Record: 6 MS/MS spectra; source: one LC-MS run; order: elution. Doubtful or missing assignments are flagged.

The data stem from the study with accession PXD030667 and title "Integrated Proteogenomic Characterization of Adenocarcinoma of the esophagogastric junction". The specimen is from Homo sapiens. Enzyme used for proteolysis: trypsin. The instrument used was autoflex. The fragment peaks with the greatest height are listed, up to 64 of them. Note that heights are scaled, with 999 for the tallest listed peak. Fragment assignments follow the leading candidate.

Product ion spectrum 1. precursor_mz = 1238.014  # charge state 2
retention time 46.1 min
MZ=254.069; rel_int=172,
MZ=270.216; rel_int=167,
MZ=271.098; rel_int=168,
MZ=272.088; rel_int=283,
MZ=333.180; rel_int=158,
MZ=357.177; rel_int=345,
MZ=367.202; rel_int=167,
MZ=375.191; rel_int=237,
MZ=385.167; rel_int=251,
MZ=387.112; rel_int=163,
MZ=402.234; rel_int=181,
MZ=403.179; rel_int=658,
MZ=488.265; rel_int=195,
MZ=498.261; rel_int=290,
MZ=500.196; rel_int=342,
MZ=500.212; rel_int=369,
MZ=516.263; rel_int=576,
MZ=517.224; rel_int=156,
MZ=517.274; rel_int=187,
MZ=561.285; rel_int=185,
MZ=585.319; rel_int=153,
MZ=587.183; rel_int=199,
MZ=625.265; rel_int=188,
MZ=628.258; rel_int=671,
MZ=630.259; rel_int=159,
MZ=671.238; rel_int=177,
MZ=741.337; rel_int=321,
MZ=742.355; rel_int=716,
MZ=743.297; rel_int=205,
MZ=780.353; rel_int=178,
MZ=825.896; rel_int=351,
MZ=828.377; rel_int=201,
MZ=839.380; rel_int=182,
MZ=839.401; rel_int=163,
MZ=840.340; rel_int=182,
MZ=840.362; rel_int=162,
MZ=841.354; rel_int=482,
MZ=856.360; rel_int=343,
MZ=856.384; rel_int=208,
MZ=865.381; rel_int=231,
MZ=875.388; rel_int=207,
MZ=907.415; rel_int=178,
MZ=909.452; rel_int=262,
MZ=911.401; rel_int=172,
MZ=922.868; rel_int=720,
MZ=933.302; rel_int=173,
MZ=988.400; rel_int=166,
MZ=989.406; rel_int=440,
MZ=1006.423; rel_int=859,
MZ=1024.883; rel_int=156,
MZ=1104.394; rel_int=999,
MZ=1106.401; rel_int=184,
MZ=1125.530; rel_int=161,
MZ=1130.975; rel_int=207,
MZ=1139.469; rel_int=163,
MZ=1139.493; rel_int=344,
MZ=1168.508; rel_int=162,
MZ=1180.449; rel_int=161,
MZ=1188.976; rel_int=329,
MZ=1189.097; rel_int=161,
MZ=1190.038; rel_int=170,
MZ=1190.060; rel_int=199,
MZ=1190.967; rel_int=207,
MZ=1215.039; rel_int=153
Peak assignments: 500.212 is y4, 743.297 is y6, 840.340 is y7, 1104.394 is y9, 922.868 is y16++, 403.179 is b4, 516.263 is b5, 402.234 is y4-H3PO4, 742.355 is y7-H3PO4, 1006.423 is y9-H3PO4, 272.088 is b3-H2O, 385.167 is b4-H2O, 498.261 is b5-H2O, 488.265 is a5, 357.177 is internal QDL
Peptide candidates:
- DSSIIDPGTEQDLPS[Phospho]PENSS[Phospho]VK | 0.55
- DSSIIDPGTEQDLPS[Phospho]PENS[Phospho]SVK | 0.35
Precursor neutral mass: 2474.013 Da

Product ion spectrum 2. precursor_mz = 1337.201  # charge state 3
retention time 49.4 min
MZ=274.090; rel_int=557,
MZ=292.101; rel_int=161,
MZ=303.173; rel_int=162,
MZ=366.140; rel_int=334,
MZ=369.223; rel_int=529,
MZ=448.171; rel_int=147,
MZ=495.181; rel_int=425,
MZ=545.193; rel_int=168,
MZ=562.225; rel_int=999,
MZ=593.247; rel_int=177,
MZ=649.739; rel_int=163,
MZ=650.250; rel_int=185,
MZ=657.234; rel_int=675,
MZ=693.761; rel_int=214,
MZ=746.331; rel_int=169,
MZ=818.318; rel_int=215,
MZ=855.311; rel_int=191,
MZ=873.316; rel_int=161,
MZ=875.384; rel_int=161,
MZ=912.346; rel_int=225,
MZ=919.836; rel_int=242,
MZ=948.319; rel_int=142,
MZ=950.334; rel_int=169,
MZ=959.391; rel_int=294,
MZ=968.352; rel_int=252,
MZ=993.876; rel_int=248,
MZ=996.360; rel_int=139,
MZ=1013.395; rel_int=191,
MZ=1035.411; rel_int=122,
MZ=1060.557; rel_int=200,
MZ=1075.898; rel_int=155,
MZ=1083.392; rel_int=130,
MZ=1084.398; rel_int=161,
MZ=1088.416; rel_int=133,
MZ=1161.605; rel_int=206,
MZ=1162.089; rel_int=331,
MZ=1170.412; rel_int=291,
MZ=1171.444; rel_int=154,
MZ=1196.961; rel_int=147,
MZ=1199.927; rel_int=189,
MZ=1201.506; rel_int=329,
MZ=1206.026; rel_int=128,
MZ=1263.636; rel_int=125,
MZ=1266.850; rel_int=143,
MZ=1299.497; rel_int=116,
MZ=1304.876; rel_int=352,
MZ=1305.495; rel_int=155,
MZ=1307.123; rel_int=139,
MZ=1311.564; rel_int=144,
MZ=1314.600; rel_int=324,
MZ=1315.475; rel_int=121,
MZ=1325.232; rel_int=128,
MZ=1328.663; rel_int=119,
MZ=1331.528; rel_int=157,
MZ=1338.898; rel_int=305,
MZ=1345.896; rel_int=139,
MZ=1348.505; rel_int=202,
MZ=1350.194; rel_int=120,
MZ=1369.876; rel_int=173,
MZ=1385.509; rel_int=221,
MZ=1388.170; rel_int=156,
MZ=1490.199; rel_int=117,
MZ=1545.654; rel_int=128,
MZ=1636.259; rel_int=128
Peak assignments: 369.223 is y3, 593.247 is y5, 968.352 is y8, 1083.392 is y9, 1170.412 is y10, 649.739 is y11++, 1385.509 is y12, 818.318 is y14++, 912.346 is y16++, 993.876 is y17++, 1196.961 is y20++, 1348.505 is y23++, 562.225 is b5, 959.391 is b9, 1088.416 is b10, 1201.506 is b11, 1314.600 is b12, 1299.497 is y23-H3PO4++, 545.193 is b5-NH3, 1331.528 is prec-NH3+++, 1084.398 is y9 M+1
Peptide candidates:
- GDFQNPGDQELLSSEENYYSTSYSQSDSQC[Carbamidomethyl]GS[Phospho]PPR | 0.90
Precursor neutral mass: 4008.581 Da

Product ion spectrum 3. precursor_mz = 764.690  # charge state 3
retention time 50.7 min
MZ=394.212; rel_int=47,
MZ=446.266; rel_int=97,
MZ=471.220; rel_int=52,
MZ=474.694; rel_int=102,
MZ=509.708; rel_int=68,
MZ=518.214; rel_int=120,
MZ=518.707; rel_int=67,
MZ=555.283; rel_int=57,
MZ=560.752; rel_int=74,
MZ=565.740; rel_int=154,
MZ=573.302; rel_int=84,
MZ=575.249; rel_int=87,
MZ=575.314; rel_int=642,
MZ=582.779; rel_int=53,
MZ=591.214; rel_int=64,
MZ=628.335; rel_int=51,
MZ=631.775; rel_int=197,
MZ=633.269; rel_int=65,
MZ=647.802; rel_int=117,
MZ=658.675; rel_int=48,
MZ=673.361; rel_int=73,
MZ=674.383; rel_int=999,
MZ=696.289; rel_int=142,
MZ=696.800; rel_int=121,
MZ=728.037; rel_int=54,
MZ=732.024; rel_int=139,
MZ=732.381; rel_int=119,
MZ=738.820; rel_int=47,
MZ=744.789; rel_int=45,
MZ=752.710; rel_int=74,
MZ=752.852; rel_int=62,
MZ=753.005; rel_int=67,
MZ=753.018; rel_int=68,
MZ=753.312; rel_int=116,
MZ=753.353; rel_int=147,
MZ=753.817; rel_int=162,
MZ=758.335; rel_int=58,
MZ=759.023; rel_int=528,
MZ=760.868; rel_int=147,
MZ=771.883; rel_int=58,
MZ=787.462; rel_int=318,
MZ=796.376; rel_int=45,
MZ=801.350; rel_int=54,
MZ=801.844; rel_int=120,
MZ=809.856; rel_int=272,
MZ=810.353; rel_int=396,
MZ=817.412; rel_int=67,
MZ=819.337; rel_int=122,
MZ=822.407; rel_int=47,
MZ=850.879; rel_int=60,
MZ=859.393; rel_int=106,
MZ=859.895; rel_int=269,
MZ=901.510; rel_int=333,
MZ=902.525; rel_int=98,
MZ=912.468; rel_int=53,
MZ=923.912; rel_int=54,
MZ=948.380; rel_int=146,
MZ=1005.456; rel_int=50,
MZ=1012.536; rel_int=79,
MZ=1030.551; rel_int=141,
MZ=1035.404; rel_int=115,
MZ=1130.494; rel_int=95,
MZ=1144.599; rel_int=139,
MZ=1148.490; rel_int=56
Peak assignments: 446.266 is y4, 575.314 is y5, 674.383 is y6, 787.462 is y7, 901.510 is y8, 1030.551 is y9, 1144.599 is y10, 819.337 is b7, 948.380 is b8, 474.694 is b8++, 1035.404 is b9, 518.214 is b9++, 1148.490 is b10, 631.775 is b11++, 696.289 is b12++, 753.312 is b13++, 809.856 is b14++, 859.393 is b15++, 923.912 is b16++, 1012.536 is y9-H2O, 1130.494 is b10-H2O, 565.740 is b10-H2O++, 582.779 is b11-H3PO4++, 760.868 is b14-H3PO4++, 801.350 is b14-NH3++, 850.879 is b15-NH3++, 759.023 is prec-NH3+++, 471.220 is internal INEN, 753.817 is b13++ M+1, 810.353 is b14++ M+1
Peptide candidates:
- KGS[Phospho]HTDLESINENLVESALR | 0.70
- KGSHT[Phospho]DLESINENLVESALR | 0.25
Precursor neutral mass: 2291.048 Da

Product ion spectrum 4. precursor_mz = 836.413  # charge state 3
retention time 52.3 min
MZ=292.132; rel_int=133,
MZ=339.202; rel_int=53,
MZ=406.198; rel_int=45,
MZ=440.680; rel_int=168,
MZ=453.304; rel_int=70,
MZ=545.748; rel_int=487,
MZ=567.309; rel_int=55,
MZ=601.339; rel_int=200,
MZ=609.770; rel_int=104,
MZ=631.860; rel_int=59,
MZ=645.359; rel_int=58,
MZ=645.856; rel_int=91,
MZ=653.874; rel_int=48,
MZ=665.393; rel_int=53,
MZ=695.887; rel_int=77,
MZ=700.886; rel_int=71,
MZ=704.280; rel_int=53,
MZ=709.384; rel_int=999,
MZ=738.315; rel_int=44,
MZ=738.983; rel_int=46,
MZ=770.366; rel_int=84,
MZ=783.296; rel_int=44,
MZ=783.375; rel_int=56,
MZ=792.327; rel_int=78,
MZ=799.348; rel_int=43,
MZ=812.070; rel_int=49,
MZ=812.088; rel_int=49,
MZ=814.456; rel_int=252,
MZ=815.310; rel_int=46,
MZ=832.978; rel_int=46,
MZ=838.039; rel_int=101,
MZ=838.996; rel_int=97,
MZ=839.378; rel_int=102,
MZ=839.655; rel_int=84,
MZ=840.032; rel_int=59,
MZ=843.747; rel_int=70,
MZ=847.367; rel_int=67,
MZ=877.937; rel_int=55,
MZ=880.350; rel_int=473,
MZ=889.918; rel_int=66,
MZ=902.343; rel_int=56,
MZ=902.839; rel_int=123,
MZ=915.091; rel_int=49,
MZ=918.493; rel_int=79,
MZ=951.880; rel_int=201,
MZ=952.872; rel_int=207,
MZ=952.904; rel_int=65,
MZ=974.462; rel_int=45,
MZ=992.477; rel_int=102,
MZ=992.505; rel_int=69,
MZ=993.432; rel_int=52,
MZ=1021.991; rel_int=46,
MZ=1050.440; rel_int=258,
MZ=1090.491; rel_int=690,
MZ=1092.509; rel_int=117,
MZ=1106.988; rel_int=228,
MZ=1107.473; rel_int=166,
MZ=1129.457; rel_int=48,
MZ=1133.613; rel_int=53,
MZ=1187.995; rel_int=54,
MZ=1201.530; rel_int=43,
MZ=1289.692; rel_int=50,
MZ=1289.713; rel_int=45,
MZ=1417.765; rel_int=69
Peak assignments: 783.296 is y7, 880.350 is y8, 440.680 is y8++, 993.432 is y9, 1090.491 is y10, 545.748 is y10++, 609.770 is y11++, 877.937 is y17++, 1133.613 is b11, 567.309 is b11++, 1289.713 is b13, 645.359 is b13++, 1417.765 is b14, 709.384 is b14++, 814.456 is b16++, 992.505 is y10-H3PO4, 1201.530 is y11-NH3, 700.886 is b14-NH3++, 339.202 is internal QPL, 645.856 is b13++ M+1
Peptide candidates:
- SKPDPEVGPLLGVQPLPGS[Phospho]PTADR | 0.80
- SKPDPEVGPLLGVQPLPGSPT[Phospho]ADR | 0.10
Precursor neutral mass: 2506.217 Da

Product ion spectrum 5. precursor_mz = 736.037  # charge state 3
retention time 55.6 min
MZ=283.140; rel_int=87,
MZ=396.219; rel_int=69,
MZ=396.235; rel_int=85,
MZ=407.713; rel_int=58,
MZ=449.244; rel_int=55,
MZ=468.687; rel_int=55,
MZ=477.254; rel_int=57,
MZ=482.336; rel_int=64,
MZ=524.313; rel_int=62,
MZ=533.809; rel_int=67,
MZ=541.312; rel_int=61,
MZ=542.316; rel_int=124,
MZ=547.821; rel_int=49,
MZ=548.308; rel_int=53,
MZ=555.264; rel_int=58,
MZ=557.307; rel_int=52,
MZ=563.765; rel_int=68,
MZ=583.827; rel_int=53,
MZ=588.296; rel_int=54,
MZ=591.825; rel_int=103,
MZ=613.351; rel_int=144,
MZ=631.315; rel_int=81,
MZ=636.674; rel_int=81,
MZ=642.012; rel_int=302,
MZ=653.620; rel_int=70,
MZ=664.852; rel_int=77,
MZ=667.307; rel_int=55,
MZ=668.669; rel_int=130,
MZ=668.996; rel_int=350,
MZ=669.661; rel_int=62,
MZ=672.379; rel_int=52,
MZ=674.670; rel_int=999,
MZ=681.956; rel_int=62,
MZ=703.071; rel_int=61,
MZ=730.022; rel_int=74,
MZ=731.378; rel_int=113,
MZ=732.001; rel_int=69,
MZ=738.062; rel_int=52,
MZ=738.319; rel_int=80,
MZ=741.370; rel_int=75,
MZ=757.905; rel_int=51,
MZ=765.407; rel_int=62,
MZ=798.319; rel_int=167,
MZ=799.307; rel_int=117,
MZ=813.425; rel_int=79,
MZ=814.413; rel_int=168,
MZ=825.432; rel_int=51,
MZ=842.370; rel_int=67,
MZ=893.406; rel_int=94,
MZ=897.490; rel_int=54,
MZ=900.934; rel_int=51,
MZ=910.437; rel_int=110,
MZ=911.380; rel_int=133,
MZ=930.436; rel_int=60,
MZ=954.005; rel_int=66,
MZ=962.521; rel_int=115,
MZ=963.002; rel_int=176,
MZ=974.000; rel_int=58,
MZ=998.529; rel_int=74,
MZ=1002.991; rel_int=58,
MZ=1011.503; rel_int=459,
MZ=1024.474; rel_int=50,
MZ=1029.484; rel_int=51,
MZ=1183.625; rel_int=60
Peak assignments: 631.315 is y6, 798.319 is y7, 1024.474 is y9, 1011.503 is y18++, 674.670 is y18+++, 541.312 is b10++, 591.825 is b11++, 813.425 is y8-H3PO4, 962.521 is y18-H3PO4++, 1002.991 is y18-NH3++, 449.244 is b5-H2O, 900.934 is b16-NH3++
Peptide candidates:
- ALPGQLKPFETLLS[Phospho]QNQGGK | 0.90
Precursor neutral mass: 2205.089 Da

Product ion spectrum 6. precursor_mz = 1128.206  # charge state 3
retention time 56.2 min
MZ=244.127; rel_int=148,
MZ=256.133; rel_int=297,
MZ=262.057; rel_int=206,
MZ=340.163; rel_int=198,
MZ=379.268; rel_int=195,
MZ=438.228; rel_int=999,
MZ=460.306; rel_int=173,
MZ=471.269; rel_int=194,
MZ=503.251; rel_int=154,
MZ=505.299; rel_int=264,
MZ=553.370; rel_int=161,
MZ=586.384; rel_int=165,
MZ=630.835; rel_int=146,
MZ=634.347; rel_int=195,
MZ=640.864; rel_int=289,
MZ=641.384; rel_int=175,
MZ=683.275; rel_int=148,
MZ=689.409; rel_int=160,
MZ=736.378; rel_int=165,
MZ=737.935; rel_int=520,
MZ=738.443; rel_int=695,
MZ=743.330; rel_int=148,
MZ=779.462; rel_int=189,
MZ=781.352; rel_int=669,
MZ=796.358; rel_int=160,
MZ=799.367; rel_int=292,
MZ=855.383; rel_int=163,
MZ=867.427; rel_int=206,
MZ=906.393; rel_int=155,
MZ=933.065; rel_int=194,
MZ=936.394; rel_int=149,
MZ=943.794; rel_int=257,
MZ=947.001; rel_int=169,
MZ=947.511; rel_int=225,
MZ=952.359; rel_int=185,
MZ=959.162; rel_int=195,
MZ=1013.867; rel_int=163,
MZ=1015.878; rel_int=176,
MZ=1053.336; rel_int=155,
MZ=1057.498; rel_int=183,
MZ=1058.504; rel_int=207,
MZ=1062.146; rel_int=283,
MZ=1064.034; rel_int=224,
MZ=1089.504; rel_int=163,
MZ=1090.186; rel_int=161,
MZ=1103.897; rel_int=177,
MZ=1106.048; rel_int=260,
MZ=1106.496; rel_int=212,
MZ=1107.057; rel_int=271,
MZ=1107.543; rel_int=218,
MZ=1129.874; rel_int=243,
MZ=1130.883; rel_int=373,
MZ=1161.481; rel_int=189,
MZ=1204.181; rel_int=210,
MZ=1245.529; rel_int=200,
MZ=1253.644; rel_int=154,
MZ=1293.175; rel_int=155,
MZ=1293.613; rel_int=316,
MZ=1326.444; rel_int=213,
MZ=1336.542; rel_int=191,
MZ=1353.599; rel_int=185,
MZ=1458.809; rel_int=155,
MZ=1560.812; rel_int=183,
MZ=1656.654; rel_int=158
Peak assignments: 586.384 is y5, 1106.048 is y20++, 505.299 is y9-H2O++, 781.352 is b7-H3PO4
Peptide candidates:
- S[Phospho]PPM[Oxidation]ELQPPVSPQQSEC[Carbamidomethyl]NPVGALQELVVQK | 0.50
- SPPM[Oxidation]ELQPPVS[Phospho]PQQSEC[Carbamidomethyl]NPVGALQELVVQK | 0.10
Precursor neutral mass: 3381.596 Da